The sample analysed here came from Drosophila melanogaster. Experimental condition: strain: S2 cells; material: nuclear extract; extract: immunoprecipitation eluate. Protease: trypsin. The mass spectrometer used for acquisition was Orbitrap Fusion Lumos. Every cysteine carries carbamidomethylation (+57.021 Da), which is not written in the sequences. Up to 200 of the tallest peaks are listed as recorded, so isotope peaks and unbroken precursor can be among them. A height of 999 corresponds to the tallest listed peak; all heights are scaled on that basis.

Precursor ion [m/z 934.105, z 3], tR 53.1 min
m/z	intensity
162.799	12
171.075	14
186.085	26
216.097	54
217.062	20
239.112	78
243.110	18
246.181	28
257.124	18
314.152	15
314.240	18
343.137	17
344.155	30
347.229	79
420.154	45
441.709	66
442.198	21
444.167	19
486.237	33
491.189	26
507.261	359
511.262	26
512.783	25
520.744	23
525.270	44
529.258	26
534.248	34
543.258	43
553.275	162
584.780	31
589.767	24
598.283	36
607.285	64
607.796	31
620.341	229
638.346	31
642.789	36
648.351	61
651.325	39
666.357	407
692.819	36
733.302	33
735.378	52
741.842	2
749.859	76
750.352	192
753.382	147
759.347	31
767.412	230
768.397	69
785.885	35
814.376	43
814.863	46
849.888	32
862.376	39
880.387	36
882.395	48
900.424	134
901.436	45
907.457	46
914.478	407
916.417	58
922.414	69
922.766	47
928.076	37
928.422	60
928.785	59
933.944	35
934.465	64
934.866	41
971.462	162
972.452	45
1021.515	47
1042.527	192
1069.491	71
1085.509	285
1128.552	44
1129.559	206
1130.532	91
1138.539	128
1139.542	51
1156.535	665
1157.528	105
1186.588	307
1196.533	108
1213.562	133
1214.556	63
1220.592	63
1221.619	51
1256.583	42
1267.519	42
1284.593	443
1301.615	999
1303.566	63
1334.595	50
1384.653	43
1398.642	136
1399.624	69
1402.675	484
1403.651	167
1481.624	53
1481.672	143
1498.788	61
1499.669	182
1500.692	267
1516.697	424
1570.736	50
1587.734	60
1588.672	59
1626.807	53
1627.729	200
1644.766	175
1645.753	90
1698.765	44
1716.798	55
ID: HTGSGILSM(ox)ANAGANTN(deam)GSQFFICTVK
Estimated confidence: 99%
Runners-up: -
Modified residues: oxidation on M9 and deamidation on N17 | Chemical formula: C118H186N34O41S2 | Theoretical neutral mass: 2799.2956 Da | Bonds covered: 21 of 26 | Observed mass: 2799.293 Da
Labelled peaks:
y2: 246.181
y3: 347.229
y4: 507.261
y5: 620.341
y6: 767.412
y7: 914.478
y8: 1042.527
y9: 1129.559
y10: 1186.588
y11: 1301.615
y11^2+: 651.325
y12: 1402.675
y13: 1516.697
y14: 1587.734
y15: 1644.766
b2: 239.112
b6: 553.275
b7: 666.357
b8: 753.382
b9: 900.424
b10: 971.462
b10^2+: 486.237
b11: 1085.509
b11^2+: 543.258
b12: 1156.535
b13: 1213.562
b13^2+: 607.285
b14: 1284.593
b15: 1398.642
b16: 1499.669
b16^2+: 750.352
y11-NH3^2+: 642.789
y12-H2O: 1384.653
y12-H2O^2+: 692.819
y13-H2O^2+: 749.859
y14-NH3: 1570.736
y15-NH3: 1627.729
y15-NH3^2+: 814.376
y16-NH3: 1698.765
y16-NH3^2+: 849.888
b7-H2O: 648.351
b8-H2O: 735.378
b9-H2O: 882.395
b9-H2O^2+: 441.709
b10-CH4SO: 907.457
b11-H2O^2+: 534.248
b12-H2O: 1138.539
b13-NH3: 1196.533
b13-H2O^2+: 598.283
b16-H2O: 1481.672
b16-NH3^2+: 741.842
a12: 1128.552
parent-NH3^3+: 928.422
internal AN: 186.085
internal NT: 216.097
internal NAG: 243.110
internal ANA: 257.124
internal GANT: 344.155
internal SM(ox)AN: 420.154
b12-H2O M+1: 1139.542
b13 M+1: 1214.556